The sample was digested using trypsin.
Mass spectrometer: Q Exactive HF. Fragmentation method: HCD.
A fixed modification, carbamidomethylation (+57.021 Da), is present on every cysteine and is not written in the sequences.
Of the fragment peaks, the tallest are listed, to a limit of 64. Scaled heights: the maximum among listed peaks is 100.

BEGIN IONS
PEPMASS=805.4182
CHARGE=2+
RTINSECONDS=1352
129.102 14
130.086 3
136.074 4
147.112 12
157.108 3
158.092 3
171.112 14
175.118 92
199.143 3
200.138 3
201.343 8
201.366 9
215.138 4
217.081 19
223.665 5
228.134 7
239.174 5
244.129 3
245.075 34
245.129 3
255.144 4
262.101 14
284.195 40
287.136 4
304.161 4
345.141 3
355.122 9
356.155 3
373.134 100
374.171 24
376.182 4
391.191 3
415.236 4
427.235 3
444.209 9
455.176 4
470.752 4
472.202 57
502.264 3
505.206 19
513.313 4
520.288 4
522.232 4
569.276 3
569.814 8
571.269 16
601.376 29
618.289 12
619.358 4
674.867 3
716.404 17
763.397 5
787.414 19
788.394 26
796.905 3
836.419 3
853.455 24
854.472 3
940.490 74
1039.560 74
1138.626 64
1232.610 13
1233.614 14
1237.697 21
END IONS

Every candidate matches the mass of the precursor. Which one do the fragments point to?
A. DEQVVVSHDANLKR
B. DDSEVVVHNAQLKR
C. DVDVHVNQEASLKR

A, that is, DEQVVVSHDANLKR. Matched b and y fragment ions: 17 for A, 1 for B and 1 for C.

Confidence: 99%
Annotated peaks:
175.118  y1
601.376  y5
716.404  y6
853.455  y7
427.235  y7²⁺
940.490  y8
470.752  y8²⁺
1039.560  y9
520.288  y9²⁺
1138.626  y10
569.814  y10²⁺
1237.697  y11
619.358  y11²⁺
245.075  b2
373.134  b3
472.202  b4
571.269  b5
157.108  y1-H2O
158.092  y1-NH3
513.313  y4-NH3
674.867  y12-NH3²⁺
355.122  b3-H2O
455.176  b4-NH3
217.081  a2
345.141  a3
444.209  a4
796.905  precursor-NH3²⁺
199.143  VV internal
200.138  QV-CO internal
228.134  QV internal